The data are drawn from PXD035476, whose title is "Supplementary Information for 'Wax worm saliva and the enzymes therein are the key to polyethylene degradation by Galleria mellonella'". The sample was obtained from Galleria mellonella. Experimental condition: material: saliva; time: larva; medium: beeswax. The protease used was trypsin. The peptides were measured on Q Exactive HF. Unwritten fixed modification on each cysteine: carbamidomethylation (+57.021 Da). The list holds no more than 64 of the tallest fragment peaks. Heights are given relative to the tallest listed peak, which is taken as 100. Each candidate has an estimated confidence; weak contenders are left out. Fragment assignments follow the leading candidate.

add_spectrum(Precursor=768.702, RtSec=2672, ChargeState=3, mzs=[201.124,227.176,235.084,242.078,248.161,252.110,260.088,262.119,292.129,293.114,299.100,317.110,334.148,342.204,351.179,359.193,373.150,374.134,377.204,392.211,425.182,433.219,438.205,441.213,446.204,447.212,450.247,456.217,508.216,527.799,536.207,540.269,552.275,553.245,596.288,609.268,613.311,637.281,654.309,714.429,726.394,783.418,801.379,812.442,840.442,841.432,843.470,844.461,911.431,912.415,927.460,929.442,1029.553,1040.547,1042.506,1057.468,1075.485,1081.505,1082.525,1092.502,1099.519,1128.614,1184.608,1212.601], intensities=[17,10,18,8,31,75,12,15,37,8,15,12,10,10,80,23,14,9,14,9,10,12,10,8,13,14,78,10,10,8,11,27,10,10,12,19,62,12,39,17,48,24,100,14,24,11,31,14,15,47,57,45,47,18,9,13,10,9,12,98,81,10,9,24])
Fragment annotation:
y2: 248.161
y3: 377.204
y4: 540.269
y5: 654.309
y6: 801.379
y7: 929.442
y8: 1092.502
b2: 252.110
b3: 351.179
b4: 450.247
b5: 613.311
b6: 726.394
b7: 783.418
b7++: 392.211
b8: 840.442
b9: 927.460
b10: 1042.506
b11: 1099.519
b12: 1212.601
y3-H2O: 359.193
y5-NH3: 637.281
y7-H2O: 911.431
y7-NH3: 912.415
y7-H2O++: 456.217
y8-NH3: 1075.485
b2-NH3: 235.084
b3-NH3: 334.148
b4-NH3: 433.219
b5-NH3: 596.288
b11-H2O: 1081.505
a8: 812.442
a12: 1184.608
int. GSD-H2O: 242.078
int. GSD: 260.088
int. FN: 262.119
int. YQ: 292.129
int. YE: 293.114
int. GGSD: 317.110
int. FNY: 425.182
int. YQFN: 553.245
Putative IDs:
1. NHVVYLGGSDGIYQFNYETK, 99%
Formula: C105H150N26O33
Protein match: Ommochrome-binding protein-like (LOC113515377, A0A6J1WT18)
Position in protein: 96-115